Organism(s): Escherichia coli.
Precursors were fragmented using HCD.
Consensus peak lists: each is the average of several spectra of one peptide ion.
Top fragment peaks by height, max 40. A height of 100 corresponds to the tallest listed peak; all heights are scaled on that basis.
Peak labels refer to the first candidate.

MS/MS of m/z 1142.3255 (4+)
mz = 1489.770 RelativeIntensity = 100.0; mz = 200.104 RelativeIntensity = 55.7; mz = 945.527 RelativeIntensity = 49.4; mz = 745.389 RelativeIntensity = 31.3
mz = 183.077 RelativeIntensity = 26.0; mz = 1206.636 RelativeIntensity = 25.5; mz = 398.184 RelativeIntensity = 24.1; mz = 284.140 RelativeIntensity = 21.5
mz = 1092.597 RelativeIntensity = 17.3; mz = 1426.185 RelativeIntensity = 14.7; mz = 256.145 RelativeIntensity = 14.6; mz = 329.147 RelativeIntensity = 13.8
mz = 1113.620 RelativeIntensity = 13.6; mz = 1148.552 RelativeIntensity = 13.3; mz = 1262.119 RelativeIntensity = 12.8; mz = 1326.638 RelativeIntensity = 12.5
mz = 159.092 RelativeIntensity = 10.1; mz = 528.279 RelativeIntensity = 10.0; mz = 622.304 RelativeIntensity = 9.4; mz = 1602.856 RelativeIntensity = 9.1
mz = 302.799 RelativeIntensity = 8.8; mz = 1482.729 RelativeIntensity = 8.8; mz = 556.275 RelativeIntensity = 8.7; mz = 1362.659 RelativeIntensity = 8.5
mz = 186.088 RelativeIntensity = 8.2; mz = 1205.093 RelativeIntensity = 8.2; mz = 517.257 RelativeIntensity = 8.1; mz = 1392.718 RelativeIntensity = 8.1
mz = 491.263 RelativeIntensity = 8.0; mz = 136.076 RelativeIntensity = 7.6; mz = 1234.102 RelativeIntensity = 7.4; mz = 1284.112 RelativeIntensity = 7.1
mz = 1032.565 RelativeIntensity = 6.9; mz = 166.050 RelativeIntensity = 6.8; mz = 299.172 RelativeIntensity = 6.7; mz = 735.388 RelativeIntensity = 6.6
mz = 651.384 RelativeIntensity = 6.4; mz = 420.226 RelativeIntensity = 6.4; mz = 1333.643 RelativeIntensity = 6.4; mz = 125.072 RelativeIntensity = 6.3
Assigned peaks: 420.226 y3 +SWK, 491.263 y4 +A, 622.304 y5 +M, 735.388 y6 +L, 945.527 y8 +PL, 1092.597 y9 +F, 1206.636 y10 +N, 1392.718 y11 +W, 1489.770 y12 +P, 745.389 y12^2, 1602.856 y13 +I, 200.104 b2 +AQ, 329.147 b3 +E, 556.275 b6 +GGI, 1284.112 b24^2, 1333.643 b25^2 +V, 1426.185 b27^2 +GQ, 1482.729 b28^2 +I, 183.077 b2-NH3, 528.279 a6, 186.088 int. GQ, 256.145 int. PW-CO, 284.140 int. PW, 299.172 int. GQI, 398.184 int. PWN, 136.076 immonium Y, 159.092 immonium W
Call: AQEGGISEIDSETVAYHFHEPLGVVGQIIPWNFPLLMASWK
Confidence: 0.90
Explained intensity: 81%